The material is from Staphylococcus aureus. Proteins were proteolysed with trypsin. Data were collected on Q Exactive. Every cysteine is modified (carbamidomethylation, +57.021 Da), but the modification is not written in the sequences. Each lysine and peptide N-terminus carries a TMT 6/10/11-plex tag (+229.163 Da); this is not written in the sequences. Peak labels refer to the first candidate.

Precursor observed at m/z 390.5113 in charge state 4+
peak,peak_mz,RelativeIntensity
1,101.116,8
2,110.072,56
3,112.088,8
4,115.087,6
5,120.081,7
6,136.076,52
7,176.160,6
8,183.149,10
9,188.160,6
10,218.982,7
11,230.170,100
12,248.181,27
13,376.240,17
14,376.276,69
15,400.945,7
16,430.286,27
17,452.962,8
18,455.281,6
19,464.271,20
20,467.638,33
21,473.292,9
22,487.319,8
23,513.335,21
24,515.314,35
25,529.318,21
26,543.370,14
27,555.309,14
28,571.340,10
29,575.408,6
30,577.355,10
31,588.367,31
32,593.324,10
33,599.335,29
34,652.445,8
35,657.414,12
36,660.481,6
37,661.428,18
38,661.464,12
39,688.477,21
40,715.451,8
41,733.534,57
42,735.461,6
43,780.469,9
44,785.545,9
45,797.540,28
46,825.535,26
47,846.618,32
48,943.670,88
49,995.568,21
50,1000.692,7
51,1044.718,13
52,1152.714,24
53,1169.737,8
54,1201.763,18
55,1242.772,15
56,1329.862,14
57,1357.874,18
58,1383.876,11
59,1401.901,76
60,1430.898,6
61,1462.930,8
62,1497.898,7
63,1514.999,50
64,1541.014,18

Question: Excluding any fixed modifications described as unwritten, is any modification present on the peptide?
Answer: No, none to report.

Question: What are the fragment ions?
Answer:
376.276: y1
733.534: y2
846.618: y3
943.670: y4
1044.718: y5
400.945: y6+++
515.314: b2
599.335: b3-NH3
487.319: a2
588.367: a3
112.088: immonium R-NH3
230.170: cleaved tag

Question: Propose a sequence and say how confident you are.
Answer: ERTPIKK
Chance of being right: 99%

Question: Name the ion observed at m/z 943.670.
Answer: What appears at m/z 943.670 is y4, namely the last 4 residues (PIKK), charge 1+.

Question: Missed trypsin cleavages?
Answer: After R2 and K6; 2 in total.